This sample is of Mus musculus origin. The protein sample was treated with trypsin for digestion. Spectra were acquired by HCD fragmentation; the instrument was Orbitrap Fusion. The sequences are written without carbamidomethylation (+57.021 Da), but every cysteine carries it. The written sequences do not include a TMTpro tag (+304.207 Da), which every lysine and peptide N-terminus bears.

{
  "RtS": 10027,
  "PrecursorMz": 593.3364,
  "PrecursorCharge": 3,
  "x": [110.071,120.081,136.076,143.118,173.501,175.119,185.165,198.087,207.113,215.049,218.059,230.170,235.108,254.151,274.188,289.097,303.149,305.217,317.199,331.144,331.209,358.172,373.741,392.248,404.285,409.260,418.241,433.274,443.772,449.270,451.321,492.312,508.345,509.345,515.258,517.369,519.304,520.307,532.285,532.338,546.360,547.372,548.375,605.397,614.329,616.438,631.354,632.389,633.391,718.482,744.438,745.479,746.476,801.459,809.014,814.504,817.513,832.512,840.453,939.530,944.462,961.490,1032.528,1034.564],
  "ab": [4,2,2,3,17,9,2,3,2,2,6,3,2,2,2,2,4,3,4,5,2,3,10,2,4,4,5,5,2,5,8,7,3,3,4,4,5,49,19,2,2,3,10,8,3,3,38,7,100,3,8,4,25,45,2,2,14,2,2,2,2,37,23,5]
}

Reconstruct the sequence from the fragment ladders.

Precursor: m/z 593.3364; charge: 3+; neutral mass: 1776.987 Da.

Beginning at water plus a proton (19.018), read the y ions from the C-terminus:
y1 175.119: +156.101 = R
y2 274.188: +99.069 = V
y3 331.209: +57.021 = G
y4 418.241: +87.032 = S
y5 532.285: +114.044 = N
y6 631.354: +99.069 = V
y7 744.438: +113.084 = L/I
y8 801.459: +57.021 = G
y9 961.490: +160.031 = C(+57.02)
y10 1032.528: +71.038 = A
Last y -> MH+ (whole peptide): 745.47 = a gap (residues unknown)

Here is the b series, read from the N-terminus and starting from a proton (1.007):
b1 392.248: +391.241 = S with the terminal +304.21
b2 449.270: +57.022 = G
b3 520.307: +71.037 = A
b4 633.391: +113.084 = L/I
b5 746.476: +113.085 = L/I
b6 817.513: +71.037 = A
b8 1034.564: +217.051 = a gap consistent with C(+57.02) + G

SGALLACGIVNSGVR, calculated mass 1776.984 Da, is the peptide that was matched. The steps do not tell L from I, so the letters chosen there are not shown by the ladders.

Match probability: 0.99
Identified fragments:
175.12	y1
274.19	y2
331.21	y3
418.24	y4
532.29	y5
631.35	y6
744.44	y7
801.46	y8
961.49	y9
1032.53	y10
392.25	b1
449.27	b2
520.31	b3
633.39	b4
746.48	b5
817.51	b6
1034.56	b8
515.26	y5-NH3
614.33	y6-NH3
944.46	y9-NH3
492.31	a3
605.40	a4
718.48	a5
218.06	internal CG
289.10	internal ACG
331.14	internal CGI
358.17	internal VNSG
305.22	cleaved tag